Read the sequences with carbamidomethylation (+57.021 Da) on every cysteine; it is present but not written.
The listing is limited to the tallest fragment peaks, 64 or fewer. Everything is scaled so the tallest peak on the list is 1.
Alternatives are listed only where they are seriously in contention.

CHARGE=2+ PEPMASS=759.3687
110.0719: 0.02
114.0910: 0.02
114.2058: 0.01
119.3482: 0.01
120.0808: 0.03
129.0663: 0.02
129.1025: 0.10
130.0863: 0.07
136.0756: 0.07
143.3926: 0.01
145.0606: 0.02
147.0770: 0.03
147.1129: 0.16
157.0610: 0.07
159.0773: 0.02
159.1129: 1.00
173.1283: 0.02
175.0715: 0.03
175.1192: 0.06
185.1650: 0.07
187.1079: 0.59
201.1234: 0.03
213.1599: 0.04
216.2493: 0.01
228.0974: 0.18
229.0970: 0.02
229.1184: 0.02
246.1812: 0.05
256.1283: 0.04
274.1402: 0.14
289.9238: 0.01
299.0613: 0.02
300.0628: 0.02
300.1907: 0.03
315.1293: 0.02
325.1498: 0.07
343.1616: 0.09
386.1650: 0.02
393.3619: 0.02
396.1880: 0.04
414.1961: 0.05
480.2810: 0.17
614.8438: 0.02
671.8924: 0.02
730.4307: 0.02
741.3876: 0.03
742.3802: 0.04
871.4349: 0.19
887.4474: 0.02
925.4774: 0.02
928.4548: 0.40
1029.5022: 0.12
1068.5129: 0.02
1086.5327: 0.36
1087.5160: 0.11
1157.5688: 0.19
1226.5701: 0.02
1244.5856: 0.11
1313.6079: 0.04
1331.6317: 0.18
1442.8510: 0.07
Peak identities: 147.1129: y1+; 246.1812: y2+; 480.2810: y4+; 871.4349: y7+; 928.4548: y8+; 1029.5022: y9+; 1086.5327: y10+; 1157.5688: y11+; 1244.5856: y12+; 1331.6317: y13+; 187.1079: b2+; 274.1402: b3+; 129.1025: y1-H2O+; 130.0863: y1-NH3+; 1068.5129: y10-H2O+; 1313.6079: y13-H2O+; 256.1283: b3-H2O+; 343.1616: b4-H2O+; 414.1961: b5-H2O+; 159.1129: a2+; 129.0663: internal-AG; 147.0770: internal-SS-CO; 157.0610: internal-SS-H2O; 159.0773: internal-SA; 175.0715: internal-SS; 120.0808: immonium F; 136.0756: immonium Y
Candidates:
  SVSSAGTGPMYSFVK (confidence 99%)
Molecular formula: C67H104N16O22S | Error: -0.2 ppm | Backbone bonds with an ion: 10 of 14 | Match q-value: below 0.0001 | Measured neutral mass: 1516.723 Da

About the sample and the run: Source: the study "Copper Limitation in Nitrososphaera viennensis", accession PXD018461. Biological source: Nitrososphaera viennensis EN76. Sample conditions: strain: EN76; material: cells; treatment: copper limitation (TETA chelator); time: 13 days; extract: TRIzol protein extract. The peptides result from digestion with trypsin. Note that the instrument was Q Exactive Plus. Fragments with a clear isotope pattern were recalculated as singly charged ions.